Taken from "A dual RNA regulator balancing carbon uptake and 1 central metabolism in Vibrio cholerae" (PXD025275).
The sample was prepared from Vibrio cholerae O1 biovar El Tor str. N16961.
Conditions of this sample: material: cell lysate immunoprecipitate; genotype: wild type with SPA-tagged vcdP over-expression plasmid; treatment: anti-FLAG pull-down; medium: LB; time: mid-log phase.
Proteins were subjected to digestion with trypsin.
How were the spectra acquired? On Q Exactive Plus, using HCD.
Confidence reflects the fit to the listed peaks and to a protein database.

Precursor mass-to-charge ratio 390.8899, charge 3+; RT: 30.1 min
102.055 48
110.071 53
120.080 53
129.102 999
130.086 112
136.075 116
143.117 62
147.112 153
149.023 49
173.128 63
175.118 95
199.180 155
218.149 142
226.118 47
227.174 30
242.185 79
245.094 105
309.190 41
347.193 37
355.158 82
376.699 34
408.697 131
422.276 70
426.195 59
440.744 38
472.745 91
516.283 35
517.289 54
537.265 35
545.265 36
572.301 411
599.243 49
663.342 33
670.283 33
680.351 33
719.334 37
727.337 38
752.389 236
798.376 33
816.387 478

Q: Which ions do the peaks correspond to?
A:
147.112 y1
218.149 y2
347.193 y3
572.301 y5
719.334 y6
816.387 y7
408.697 y7²⁺
472.745 y8²⁺
227.174 b2
129.102 y1-H2O
130.086 y1-NH3
752.389 y7-CH4SO
798.376 y7-H2O
376.699 y7-CH4SO²⁺
440.744 y8-CH4SO²⁺
199.180 a2
226.118 internal-PQ
242.185 internal-LK
245.094 internal-PM[Oxidation]
355.158 internal-PQE
426.195 internal-PQEA
599.243 internal-PM[Oxidation]PQE
670.283 internal-PM[Oxidation]PQEA
102.055 immonium E

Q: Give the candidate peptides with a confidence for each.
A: LLKPM[Oxidation]PQEAK (confidence 0.99)

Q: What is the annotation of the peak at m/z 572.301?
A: The peak at m/z 572.301 belongs to y5, i.e. the last 5 residues (PQEAK), charge 1+.